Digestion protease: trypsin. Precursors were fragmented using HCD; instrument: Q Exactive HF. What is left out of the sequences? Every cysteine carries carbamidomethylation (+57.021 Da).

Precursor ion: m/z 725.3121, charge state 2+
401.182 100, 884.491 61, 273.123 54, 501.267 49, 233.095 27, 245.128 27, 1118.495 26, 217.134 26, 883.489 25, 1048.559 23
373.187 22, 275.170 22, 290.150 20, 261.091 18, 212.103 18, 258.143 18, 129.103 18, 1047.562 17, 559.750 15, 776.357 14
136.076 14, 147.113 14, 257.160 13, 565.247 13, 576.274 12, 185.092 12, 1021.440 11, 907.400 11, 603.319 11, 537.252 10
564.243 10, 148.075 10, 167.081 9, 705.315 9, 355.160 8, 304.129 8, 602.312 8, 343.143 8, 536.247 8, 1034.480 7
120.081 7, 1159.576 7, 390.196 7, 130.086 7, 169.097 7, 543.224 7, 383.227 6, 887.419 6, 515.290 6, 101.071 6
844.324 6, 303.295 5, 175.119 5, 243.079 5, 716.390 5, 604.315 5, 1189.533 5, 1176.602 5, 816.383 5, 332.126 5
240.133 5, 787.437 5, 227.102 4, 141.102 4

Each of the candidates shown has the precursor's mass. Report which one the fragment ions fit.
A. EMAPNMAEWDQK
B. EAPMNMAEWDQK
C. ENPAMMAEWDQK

A; EMAPNMAEWDQK.

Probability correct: 99%
Assignments: [(233.095, "a2"), (1118.495, "y9"), (275.170, "y2"), (261.091, "b2"), (258.143, "y2-17"), (129.103, "y1-18"), (559.750, "y9^2"), (776.357, "y6"), (147.113, "y1"), (257.160, "y2-18"), (576.274, "y4"), (1021.440, "y8"), (907.400, "y7"), (705.315, "y5"), (304.129, "a3"), (343.143, "internal-PNM"), (390.196, "y3"), (130.086, "y1-17"), (543.224, "b5"), (101.071, "immonium Q"), (243.079, "b2-18"), (1189.533, "y10"), (332.126, "b3")]